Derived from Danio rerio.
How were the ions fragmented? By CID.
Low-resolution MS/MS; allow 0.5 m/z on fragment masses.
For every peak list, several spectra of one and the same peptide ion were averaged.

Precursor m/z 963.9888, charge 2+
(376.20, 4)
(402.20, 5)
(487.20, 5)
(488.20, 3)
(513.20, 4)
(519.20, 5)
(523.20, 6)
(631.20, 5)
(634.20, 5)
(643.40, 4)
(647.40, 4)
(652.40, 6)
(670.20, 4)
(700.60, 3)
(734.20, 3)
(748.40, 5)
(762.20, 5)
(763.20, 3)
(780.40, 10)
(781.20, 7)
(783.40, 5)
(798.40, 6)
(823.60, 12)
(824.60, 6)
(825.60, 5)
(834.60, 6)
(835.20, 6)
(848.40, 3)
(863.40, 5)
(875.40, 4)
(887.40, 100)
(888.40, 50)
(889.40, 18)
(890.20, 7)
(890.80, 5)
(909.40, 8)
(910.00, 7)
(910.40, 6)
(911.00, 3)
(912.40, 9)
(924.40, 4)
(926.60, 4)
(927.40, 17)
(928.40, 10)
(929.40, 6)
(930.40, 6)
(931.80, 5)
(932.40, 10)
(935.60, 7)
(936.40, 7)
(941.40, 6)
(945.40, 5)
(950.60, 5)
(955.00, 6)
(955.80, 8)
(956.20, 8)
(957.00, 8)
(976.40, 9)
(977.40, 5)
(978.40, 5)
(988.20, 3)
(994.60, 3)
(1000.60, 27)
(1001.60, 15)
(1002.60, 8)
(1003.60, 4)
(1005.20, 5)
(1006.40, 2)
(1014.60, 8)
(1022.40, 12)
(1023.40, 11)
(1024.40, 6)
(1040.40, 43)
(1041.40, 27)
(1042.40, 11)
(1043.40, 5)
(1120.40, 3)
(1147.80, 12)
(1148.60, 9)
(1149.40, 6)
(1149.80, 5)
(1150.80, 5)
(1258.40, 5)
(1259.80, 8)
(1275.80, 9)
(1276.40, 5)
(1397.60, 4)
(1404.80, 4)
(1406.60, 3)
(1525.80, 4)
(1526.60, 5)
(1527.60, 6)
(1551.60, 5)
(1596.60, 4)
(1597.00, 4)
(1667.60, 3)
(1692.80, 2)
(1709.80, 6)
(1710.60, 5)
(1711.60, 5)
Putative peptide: M(ox)LDFEQFLPM(ox)LQAIAK - 99%
Bonds covered: 10 of 15
Peak assignments: y4+ = 402.20, y6+ = 643.40, y8+ = 887.40, y9+ = 1000.60, y10+ = 1147.80, y11+ = 1275.80, y12+ = 1404.80, b3+ = 376.20, b4+ = 523.20, b5+ = 652.40, b6+ = 780.40, b7+ = 927.40, b8+ = 1040.40, b11+ = 1397.60, b12+ = 1525.80, b14+ = 1709.80, b5-H2O+ = 634.20, b6-H2O+ = 762.20, b7-H2O+ = 909.40, b8-H2O+ = 1022.40, b14-NH3+ = 1692.80, y8+ 13C = 888.40, b7+ 13C = 928.40, y9+ 13C = 1001.60, b8+ 13C = 1041.40